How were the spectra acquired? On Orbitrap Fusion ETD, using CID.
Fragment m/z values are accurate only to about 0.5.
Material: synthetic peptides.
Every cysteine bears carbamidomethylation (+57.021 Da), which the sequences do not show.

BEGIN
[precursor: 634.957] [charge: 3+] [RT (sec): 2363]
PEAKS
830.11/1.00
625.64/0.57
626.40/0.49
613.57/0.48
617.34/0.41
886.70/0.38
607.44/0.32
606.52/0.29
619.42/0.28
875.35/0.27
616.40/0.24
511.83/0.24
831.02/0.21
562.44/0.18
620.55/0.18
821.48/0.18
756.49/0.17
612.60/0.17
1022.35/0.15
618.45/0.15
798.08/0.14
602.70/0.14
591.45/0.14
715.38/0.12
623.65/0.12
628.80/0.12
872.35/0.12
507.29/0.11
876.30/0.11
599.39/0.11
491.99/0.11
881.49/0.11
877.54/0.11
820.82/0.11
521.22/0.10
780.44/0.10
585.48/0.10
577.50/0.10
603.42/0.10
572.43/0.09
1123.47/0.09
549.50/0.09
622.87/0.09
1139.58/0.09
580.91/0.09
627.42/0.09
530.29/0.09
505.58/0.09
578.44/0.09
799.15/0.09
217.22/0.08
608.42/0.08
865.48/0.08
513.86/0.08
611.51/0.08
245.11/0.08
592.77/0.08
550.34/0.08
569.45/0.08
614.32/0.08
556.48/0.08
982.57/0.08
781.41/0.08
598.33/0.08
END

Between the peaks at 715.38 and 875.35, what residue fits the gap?
Observed 159.97, residue mass 160.03, matched to cysteine (C) with carbamidomethylation.

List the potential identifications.
MLM[Oxidation]KFLTFCM[Oxidation]EYEK, high

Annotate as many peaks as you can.
715.38 y5
875.35 y6
1022.35 y7
511.83 y7++
1123.47 y8
562.44 y8++
756.49 y11++
830.11 y12++
886.70 y13++
591.45 y13+++
245.11 b2
780.44 b6
881.49 b7
217.22 a2
876.30 y6 isotope

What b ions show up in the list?
b2, b6 and b7.

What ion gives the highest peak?
m/z: 830.11 | Ion: y12++ | Description: the last 12 residues (MKFLTFCMEYEK), charge 2+